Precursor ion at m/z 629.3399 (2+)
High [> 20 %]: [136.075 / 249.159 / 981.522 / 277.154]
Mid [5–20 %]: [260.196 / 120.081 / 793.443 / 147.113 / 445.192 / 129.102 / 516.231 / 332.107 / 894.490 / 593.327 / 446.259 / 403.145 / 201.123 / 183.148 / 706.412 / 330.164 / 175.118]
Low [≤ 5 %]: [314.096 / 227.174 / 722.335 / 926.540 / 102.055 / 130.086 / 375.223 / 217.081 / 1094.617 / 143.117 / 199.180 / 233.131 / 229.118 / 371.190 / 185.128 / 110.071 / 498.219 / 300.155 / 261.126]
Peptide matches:
1. YLSTSLFADIK, confident, 99%
Modified residues: none; Elemental formula: C59H92N12O18; Monoisotopic mass: 1256.6653 Da; Protein match: Cysteine synthase (AXG93_1200s1410, A0A176WJR5); Location: 340-350; Species: Marchantia polymorpha; Measured neutral mass: 1256.665 Da
Identified fragments:
120.08 immonium F
129.10 y1-H2O
130.09 y1-NH3
136.08 immonium Y
147.11 y1
201.12 internal LS
229.12 internal DI
249.16 a2
260.20 y2
277.15 b2
300.16 internal ADI
375.22 y3
446.26 y4
593.33 y5
706.41 y6
793.44 y7
894.49 y8
981.52 y9

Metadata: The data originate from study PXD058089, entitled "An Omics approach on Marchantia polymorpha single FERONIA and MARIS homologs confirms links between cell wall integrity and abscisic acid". The sample was prepared from Marchantia polymorpha. Experimental condition: run type: fraction series; material: thallus with rhizoids; pooled conditions: Tak-1, Tak-2, Mpfer-1, Mpmri-1; extract: strong cation exchange fractionation; fraction: SCX fraction 8. The protein sample was treated with trypsin for digestion. Fragmentation by HCD; spectra measured on Q Exactive Plus.